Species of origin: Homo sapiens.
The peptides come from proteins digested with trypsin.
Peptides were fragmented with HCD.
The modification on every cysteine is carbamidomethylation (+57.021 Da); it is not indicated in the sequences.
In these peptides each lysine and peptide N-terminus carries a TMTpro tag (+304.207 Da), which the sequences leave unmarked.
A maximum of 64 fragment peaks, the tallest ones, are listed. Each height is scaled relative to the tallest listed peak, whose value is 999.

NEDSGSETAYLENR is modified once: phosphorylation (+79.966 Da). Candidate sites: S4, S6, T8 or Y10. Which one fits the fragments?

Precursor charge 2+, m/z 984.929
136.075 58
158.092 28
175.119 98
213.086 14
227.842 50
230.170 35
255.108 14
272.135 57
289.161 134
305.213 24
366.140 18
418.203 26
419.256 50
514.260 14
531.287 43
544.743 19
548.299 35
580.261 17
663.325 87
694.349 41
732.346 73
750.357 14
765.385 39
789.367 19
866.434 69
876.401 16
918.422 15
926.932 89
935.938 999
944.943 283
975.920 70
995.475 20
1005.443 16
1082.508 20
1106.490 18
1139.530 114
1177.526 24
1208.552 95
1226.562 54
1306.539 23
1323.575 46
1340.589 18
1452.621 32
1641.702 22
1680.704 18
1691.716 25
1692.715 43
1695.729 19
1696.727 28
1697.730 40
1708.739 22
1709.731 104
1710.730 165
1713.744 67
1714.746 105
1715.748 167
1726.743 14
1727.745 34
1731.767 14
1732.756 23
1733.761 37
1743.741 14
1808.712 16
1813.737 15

Modification at S4 explains y9+ at 1082.508 and y10+ at 1139.530; modification at S6 does not. The assignment to S4 agrees with y7+ at 866.434, y8+ at 995.475 and y10+ at 1139.530, while the assignment to T8 does not. S4 fits y5+ at 694.349, y7+ at 866.434 and y10+ at 1139.530; the alternative, Y10, fails to. The modification is on S4: NEDS[+79.9663]GSETAYLENR.

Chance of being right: 98%
Annotated peaks: imm(Y) 136.075; y1-NH3+ 158.092; y1+ 175.119; y2-NH3+ 272.135; y2+ 289.161; whole tag 305.213; y3+ 418.203; b1+ 419.256; y4-NH3+ 514.260; y4+ 531.287; b2+ 548.299; b3+ 663.325; y5+ 694.349; b4-H3PO4+ 732.346; y6+ 765.385; b5-H3PO4+ 789.367; y7+ 866.434; b6-H3PO4+ 876.401; parent-H3PO4++ 935.938; parent-H2O++ 975.920; y8+ 995.475; b7-H3PO4+ 1005.443; y9+ 1082.508; b8-H3PO4+ 1106.490; y10+ 1139.530; b9-H3PO4+ 1177.526; y11-H3PO4+ 1208.552; y11+ 1306.539; y12-H3PO4+ 1323.575; b10-H3PO4+ 1340.589; y13-H3PO4+ 1452.621; b12+ 1680.704